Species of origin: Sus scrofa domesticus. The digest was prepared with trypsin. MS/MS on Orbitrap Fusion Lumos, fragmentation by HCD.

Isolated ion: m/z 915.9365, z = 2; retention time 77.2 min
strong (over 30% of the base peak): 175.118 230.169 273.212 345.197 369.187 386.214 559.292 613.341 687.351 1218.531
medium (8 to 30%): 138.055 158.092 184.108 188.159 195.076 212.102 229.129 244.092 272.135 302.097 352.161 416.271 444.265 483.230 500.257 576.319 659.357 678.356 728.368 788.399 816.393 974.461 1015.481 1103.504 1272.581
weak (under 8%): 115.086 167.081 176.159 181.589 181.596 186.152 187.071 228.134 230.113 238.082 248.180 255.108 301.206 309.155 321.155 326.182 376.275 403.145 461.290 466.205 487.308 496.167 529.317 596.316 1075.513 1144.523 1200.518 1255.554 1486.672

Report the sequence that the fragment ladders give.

Neutral precursor mass: 1829.858 Da, from m/z 915.9365 at charge 2+.

Take water plus a proton (19.018) as the start and read the y series from the C-terminus:
y1 175.118: +156.100 = R
y3 386.214: +211.096 = a mass that would fit N + P
y4 500.257: +114.043 = N
y5 613.341: +113.084 = L/I
y6 728.368: +115.027 = D
y(n) 1015.481: +287.113 = a mass that would fit T + W
y(n) 1144.523: +129.042 = E
y(n) 1272.581: +128.058 = Q
y(n) 1486.672: +214.091 = a mass that would fit D + V
MH+ minus the last y ion: 344.19 = D with the terminal +229.16

b ladder (N-terminus first), start = proton (1.007):
b1 345.197: +344.190 = D with the terminal +229.16
b2 444.265: +99.068 = V
b3 559.292: +115.027 = D
b4 687.351: +128.059 = Q
b5 816.393: +129.042 = E
b7 974.461: +158.068 = a mass that would fit A + S, or G + T
b8 1103.504: +129.043 = E
b9 1218.531: +115.027 = D

These steps get as far as [TMT6plex]-DVDQE(158.068 Da)EDLN(211.096 Da)R, leaving the gaps open. I and L are not distinguished.

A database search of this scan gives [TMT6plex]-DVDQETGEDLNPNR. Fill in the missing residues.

TG weighs 158.069, for the gap of 158.068.
PN weighs 211.096, for the gap of 211.096.
Calculated mass 1829.859 Da; observed 1829.858 Da.

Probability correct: 99%
Explained peaks: 158.092 y1-NH3, 175.118 y1, 184.108 internal-NP-CO, 187.071 internal-GE, 212.102 internal-NP, 228.134 internal-LN, 230.169 cleaved tag, 244.092 internal-DQ, 272.135 y2-NH3, 302.097 internal-GED, 345.197 b1, 369.187 y3-NH3, 386.214 y3, 403.145 internal-TGED, 416.271 a2, 444.265 b2, 483.230 y4-NH3, 500.257 y4, 559.292 b3, 596.316 y5-NH3, 613.341 y5, 659.357 a4, 687.351 b4, 728.368 y6, 788.399 a5, 816.393 b5, 974.461 b7, 1015.481 y9, 1075.513 a8, 1103.504 b8, 1144.523 y10, 1200.518 b9-H2O, 1218.531 b9, 1255.554 y11-NH3, 1272.581 y11, 1486.672 y13